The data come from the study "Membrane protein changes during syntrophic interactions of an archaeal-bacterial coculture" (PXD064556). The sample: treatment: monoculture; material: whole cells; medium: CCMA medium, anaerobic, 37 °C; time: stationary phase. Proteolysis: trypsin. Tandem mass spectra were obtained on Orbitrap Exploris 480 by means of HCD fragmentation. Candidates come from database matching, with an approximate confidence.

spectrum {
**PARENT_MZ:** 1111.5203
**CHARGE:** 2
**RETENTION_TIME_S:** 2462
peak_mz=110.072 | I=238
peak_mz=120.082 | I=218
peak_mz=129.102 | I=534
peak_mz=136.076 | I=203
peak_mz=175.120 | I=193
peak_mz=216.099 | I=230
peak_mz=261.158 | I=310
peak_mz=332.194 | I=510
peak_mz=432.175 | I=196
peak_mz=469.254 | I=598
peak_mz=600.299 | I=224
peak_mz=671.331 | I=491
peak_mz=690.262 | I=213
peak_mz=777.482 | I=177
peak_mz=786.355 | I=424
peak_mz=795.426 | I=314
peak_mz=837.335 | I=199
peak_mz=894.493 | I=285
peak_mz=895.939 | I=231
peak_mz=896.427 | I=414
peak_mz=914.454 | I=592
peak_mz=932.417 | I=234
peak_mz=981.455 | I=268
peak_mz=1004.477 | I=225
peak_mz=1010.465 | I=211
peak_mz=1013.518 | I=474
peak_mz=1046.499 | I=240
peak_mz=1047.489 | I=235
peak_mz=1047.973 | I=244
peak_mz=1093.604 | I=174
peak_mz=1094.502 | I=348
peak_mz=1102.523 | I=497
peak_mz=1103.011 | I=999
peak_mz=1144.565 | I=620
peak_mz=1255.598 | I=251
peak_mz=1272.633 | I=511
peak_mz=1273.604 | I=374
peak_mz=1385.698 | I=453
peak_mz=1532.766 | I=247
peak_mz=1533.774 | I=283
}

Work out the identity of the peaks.
- y3, 261.158
- y4, 332.194
- y5, 469.254
- y6, 600.299
- y7, 671.331
- y8, 786.355
- y9, 914.454
- y10, 1013.518
- y11, 1144.565
- y12, 1272.633
- y13, 1385.698
- y14, 1532.766
- y16^2+, 895.939
- b2, 216.099
- b4, 432.175
- b6, 690.262
- b7, 837.335
- b17^2+, 981.455
- y1-H2O, 129.102
- y9-H2O, 896.427
- y12-NH3, 1255.598
- b8-H2O, 932.417
- precursor-H2O^2+, 1102.523
- precursor-NH3^2+, 1103.011
- immonium H, 110.072
- immonium F, 120.082
- y14 M+1, 1533.774

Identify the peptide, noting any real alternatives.
1) TNTDEEFLQMVKDAMHAGGK (99%)

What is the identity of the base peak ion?
mz=1103.011; ion=precursor-NH3^2+; description=the whole peptide after loss of ammonia

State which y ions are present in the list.
y3, y4, y5, y6, y7, y8, y9, y10, y11, y12, y13, y14 and y16.

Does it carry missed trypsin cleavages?
Count: 1. Location: after K12.

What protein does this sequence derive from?
2-amino-3,7-dideoxy-D-threo-hept-6-ulosonate synthase (aroA', Q6LZE3, Methanococcus maripaludis), residues 213 to 232.